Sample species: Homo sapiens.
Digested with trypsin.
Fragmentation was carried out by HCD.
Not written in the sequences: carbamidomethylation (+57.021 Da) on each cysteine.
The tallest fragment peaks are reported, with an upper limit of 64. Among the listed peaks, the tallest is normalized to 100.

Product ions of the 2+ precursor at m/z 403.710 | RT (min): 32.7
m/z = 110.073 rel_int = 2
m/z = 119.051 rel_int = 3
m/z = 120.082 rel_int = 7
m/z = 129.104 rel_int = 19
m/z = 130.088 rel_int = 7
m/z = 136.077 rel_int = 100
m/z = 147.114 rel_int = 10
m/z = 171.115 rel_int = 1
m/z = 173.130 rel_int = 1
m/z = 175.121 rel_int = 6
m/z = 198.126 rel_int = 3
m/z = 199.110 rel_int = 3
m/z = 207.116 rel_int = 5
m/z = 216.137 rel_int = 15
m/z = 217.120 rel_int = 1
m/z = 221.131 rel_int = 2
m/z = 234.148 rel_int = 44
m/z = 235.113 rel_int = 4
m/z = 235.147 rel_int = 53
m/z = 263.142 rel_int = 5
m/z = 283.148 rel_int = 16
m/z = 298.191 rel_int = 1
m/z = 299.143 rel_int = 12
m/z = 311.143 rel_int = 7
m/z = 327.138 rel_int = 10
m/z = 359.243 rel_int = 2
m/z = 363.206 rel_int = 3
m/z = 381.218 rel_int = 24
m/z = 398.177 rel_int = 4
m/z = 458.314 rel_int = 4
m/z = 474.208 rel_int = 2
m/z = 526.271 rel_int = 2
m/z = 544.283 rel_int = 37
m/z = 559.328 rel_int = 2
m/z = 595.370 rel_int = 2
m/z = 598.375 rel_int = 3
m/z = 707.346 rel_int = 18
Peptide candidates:
  VYYFSK, confident, 99%
Elemental formula: C41H55N7O10
Bonds covered: 5 of 5
Organism: Homo sapiens
Precursor neutral mass: 805.405 Da
Ions assigned: y1 (147.114), y2 (234.148), y3 (381.218), y4 (544.283), y5 (707.346), b2 (263.142), y1-18 (129.104), y1-17 (130.088), y2-18 (216.137), y2-17 (217.120), y3-18 (363.206), y4-18 (526.271), a2 (235.147), internal-YF-28 (283.148), internal-YY-28 (299.143), internal-YF (311.143), internal-YY (327.138), internal-YFS (398.177), internal-YYF (474.208), immonium F (120.082), immonium Y (136.077)